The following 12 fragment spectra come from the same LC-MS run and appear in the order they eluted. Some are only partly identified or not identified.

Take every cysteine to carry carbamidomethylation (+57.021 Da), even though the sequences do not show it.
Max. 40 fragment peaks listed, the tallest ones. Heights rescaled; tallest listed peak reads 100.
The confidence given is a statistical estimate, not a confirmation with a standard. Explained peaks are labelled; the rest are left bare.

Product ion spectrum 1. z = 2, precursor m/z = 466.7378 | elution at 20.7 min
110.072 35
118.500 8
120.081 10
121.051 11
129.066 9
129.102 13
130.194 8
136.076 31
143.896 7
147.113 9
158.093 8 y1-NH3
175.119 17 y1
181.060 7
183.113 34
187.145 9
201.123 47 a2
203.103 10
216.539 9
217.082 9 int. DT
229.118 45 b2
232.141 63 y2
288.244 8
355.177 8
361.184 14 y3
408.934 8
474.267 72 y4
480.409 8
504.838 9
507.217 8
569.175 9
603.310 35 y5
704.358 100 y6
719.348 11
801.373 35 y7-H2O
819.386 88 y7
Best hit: IDTELEGR 0.99

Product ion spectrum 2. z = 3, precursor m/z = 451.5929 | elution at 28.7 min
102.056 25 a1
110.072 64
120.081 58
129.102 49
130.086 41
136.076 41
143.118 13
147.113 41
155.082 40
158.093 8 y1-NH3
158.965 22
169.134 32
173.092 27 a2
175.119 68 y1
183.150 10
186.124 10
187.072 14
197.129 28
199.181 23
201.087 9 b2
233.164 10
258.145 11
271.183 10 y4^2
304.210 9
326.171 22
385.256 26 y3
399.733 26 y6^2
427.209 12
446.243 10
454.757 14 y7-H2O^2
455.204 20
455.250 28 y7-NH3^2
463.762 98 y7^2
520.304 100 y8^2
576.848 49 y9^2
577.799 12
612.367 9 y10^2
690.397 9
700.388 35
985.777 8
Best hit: EALLQQERPIR 0.99

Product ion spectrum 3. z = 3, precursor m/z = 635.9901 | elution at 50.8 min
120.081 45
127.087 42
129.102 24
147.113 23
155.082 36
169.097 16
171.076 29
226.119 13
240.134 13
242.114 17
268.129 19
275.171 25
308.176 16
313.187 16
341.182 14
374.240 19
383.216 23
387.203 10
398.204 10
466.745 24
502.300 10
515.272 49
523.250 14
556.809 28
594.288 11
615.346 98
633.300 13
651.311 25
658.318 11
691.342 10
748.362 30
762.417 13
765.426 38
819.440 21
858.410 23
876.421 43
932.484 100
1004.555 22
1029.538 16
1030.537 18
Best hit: no confident match

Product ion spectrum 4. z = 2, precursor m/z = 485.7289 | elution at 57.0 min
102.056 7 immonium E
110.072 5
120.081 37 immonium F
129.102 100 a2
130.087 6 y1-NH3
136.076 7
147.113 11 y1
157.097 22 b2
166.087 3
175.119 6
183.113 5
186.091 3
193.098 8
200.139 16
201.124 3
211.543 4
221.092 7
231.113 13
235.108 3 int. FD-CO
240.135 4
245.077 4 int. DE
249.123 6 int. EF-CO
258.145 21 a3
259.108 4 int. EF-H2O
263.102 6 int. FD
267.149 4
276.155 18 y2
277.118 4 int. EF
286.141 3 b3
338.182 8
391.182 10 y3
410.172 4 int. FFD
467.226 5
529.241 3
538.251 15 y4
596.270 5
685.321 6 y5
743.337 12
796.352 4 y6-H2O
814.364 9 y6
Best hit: GVEFFDEK 0.99

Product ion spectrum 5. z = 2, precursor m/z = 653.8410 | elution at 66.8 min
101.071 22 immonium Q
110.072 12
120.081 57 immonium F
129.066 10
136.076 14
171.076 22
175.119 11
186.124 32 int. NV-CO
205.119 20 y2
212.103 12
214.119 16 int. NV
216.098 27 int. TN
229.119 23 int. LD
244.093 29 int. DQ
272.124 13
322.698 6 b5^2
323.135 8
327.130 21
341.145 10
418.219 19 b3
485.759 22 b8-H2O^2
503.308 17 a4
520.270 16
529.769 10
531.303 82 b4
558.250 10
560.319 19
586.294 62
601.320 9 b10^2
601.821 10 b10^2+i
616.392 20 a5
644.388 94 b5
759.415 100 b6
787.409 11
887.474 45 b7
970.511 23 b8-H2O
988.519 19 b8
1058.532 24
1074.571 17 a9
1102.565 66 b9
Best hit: RNFILDQTNVS 0.99

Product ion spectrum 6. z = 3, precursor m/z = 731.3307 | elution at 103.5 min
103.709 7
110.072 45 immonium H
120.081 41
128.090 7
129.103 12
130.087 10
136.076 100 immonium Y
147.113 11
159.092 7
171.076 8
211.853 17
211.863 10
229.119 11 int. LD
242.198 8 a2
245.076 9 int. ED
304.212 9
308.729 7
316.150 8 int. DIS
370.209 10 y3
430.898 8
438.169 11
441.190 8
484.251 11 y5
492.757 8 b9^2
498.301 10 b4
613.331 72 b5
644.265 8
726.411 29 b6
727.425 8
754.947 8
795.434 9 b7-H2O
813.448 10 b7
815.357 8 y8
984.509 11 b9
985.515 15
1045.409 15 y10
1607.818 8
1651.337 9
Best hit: RLLDDISNGYDDSEDGGHTL 0.90

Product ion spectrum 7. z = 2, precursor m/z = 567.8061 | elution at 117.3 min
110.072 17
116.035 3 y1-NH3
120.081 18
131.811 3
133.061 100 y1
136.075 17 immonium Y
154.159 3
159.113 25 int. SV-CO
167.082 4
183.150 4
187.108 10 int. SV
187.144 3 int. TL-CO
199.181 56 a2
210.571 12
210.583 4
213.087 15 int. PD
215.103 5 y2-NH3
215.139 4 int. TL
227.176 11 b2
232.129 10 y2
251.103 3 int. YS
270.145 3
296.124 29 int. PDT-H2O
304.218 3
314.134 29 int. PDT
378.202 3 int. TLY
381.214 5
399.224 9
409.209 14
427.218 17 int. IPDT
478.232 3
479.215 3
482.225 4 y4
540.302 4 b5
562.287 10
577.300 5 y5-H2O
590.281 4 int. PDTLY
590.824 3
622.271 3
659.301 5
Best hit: LIPDTLYSVN 0.99

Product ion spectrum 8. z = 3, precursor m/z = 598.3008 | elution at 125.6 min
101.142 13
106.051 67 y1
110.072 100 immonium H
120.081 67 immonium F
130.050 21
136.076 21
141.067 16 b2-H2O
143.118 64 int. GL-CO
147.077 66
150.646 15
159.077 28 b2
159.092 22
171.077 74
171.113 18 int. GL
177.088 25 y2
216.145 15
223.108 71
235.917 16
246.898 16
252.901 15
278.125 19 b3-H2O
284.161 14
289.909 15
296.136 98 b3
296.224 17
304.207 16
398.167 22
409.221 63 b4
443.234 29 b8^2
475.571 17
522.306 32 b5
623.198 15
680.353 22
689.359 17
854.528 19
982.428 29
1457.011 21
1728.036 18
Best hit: SAHLLPEHIFDGEGLAS 0.90

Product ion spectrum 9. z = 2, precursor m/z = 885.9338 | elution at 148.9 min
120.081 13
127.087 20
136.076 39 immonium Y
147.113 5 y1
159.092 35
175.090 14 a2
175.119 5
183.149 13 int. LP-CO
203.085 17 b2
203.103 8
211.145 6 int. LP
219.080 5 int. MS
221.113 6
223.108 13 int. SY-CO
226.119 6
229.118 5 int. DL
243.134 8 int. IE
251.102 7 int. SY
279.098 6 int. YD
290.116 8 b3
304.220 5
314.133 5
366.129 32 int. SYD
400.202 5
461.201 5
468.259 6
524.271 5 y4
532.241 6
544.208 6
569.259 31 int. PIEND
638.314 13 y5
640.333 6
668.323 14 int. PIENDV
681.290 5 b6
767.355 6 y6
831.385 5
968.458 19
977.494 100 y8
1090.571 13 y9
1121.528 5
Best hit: AMSYDLLPIENDVYK 0.99

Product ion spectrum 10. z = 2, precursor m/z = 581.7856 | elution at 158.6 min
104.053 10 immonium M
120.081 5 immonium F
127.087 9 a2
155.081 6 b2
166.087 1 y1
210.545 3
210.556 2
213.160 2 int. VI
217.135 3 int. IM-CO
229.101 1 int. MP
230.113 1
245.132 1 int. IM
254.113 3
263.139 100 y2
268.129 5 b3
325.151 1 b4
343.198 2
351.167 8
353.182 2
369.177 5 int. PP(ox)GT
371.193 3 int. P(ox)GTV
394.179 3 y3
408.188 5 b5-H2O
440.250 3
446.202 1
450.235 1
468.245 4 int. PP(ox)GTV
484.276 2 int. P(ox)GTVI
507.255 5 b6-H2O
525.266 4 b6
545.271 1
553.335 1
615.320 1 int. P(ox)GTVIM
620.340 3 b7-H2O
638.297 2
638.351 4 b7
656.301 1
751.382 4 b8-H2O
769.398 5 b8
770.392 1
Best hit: GPP(ox)GTVIMMPF 0.45

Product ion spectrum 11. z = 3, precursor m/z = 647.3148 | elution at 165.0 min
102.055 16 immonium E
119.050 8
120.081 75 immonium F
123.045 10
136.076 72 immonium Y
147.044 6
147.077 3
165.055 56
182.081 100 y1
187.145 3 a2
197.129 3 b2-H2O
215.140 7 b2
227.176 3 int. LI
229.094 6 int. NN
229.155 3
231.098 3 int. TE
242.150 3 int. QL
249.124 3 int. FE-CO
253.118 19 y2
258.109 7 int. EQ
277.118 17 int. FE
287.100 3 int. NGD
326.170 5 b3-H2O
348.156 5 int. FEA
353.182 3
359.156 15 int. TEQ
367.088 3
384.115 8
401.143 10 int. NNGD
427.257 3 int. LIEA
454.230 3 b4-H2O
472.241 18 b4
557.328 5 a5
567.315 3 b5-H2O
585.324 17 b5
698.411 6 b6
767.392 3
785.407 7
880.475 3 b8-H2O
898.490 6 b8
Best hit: ITEQLIEAINNGDFEAY 0.90

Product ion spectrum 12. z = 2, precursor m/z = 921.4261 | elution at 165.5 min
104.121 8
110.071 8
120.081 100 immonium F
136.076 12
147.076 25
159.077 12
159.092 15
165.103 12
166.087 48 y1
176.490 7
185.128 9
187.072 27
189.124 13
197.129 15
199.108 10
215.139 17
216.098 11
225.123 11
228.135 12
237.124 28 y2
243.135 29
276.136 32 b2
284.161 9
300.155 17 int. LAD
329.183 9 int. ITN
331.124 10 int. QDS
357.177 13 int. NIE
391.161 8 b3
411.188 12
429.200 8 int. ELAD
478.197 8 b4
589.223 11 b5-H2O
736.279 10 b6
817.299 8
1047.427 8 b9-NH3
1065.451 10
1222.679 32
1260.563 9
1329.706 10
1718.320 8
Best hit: FQDSEEITNIELADAF 0.90

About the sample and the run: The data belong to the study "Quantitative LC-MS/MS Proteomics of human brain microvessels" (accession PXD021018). The origin of the sample is Homo sapiens. Conditions of this sample: material: brain microvessels; extract: tryptic peptides (FASP). For digestion, trypsin was used. Fragmentation: HCD; instrument: Q Exactive HF.